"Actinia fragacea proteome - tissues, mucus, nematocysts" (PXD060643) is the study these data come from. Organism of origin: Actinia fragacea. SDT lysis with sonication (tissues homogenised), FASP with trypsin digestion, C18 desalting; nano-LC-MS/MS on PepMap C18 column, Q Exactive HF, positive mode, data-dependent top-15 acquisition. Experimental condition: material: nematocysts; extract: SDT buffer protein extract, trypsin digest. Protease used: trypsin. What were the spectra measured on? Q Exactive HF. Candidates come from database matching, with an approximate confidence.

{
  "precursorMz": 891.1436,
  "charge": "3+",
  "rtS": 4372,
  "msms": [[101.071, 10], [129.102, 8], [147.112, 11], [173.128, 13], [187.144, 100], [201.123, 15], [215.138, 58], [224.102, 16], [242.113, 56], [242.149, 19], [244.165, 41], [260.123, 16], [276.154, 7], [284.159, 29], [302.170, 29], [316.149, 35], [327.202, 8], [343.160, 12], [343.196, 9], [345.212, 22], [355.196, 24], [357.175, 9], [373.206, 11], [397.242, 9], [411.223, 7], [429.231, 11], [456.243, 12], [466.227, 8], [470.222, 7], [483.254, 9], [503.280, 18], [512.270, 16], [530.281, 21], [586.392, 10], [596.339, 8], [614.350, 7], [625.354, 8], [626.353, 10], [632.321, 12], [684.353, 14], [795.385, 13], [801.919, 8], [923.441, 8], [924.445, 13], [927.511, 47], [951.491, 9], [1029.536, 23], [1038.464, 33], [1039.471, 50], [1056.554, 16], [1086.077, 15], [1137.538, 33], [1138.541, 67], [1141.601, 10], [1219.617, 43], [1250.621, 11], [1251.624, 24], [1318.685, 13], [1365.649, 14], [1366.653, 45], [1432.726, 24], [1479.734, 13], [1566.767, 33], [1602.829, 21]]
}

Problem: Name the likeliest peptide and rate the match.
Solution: GTTLQLGVDALGLNVYEPEDKLTPK
Match confidence: very high

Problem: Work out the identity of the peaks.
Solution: 101.071 [imm. Q] | 129.102 [y1-H2O] | 147.112 [y1] | 242.113 [b3-H2O] | 242.149 [int(ALG)] | 244.165 [y2] | 260.123 [b3] | 327.202 [y3-H2O] | 343.160 [int(GVDA)] | 343.196 [int(TLQ)] | 345.212 [y3] | 355.196 [b4-H2O] | 357.175 [int(DALG)] | 373.206 [b4] | 470.222 [int(PEDK)] | 483.254 [b5-H2O] | 586.392 [y5] | 596.339 [b6-H2O] | 614.350 [b6] | 684.353 [int(PEDKLT)] | 801.919 [y14^2] | 927.511 [y8] | 951.491 [y17^2] | 1029.536 [y19^2] | 1056.554 [y9] | 1086.077 [y20^2] | 1141.601 [y21-NH3^2] | 1219.617 [y10] | 1318.685 [y11] | 1432.726 [y12] | 1602.829 [y14]
Likely co-fragmented peptide: TLSLDIVDQYENLEK, charge 2, m/z 890.46; its peaks: 215.138 [b2] | 276.154 [y2] | 302.170 [b3] | 503.280 [y4] | 530.281 [b5] | 632.321 [y5] | 795.385 [y6] | 923.441 [y7] | 1038.464 [y8] | 1137.538 [y9] | 1250.621 [y10] | 1365.649 [y11]